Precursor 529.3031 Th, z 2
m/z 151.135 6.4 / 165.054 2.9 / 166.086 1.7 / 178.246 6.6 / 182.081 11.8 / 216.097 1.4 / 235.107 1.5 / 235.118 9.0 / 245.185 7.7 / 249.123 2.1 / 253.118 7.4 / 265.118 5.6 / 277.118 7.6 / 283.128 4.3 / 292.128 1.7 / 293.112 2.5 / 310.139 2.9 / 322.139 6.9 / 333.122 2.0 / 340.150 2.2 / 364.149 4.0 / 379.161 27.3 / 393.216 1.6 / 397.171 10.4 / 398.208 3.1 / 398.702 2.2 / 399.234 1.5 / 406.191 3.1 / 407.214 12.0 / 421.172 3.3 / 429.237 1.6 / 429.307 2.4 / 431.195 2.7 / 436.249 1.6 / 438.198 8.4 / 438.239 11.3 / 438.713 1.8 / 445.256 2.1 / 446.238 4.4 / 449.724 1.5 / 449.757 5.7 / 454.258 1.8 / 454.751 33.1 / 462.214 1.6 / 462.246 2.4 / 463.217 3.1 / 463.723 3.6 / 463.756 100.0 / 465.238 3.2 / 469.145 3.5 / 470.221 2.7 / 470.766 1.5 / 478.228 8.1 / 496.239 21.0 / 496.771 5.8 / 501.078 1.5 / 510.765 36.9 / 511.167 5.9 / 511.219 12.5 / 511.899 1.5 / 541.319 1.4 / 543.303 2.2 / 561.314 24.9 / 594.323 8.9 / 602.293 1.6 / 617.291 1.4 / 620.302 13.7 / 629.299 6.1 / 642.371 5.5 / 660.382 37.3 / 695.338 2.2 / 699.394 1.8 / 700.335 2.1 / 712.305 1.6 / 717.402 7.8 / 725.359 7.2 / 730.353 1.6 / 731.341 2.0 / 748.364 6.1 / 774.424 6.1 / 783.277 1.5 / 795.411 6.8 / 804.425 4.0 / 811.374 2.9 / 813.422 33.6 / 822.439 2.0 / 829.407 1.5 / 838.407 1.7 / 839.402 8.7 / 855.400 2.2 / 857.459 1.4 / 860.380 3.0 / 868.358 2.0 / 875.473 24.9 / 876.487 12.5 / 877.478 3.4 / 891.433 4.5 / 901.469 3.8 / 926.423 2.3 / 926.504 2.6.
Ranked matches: {"ERQSQALIL": "moderate, 80%", "anything else": "very low, 20%"}
Measured neutral mass: 1056.592 Da
Peaks accounted for: y_2 245.185, y_4 429.307, b_5 629.299, b_6 700.335, b_7 813.422, b_7^2+ 407.214, b_8 926.504, b_8^2+ 463.756, b_7-H2O 795.411, b_7-H2O^2+ 398.208, b_7-NH3^2+ 398.702, b_8-H2O^2+ 454.751
Likely interfering peptide: HPNLVVGGTY, charge 2, m/z 528.78; its peaks: y_1 182.081, b_2 235.118, y_2 283.128, y_3 340.150, y_4 397.171, b_4 462.246, y_5 496.239, b_5 561.314, b_6 660.382, b_7 717.402, b_8 774.424, y_8 822.439, b_9 875.473

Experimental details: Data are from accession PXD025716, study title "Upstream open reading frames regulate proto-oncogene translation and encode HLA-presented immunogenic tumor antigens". Biological source: Homo sapiens. The sample: material: CD34-enriched hematopoietic progenitor cells from mobilized blood; clinical group: benign (no hematological malignancy); extract: HLA class I peptides (W6/32 immunoaffinity); method: nano-LC-MS/MS, Orbitrap Fusion Lumos, CID, positive. These peptides were analyzed without prior protease digestion. MS2 fragmentation method: CID.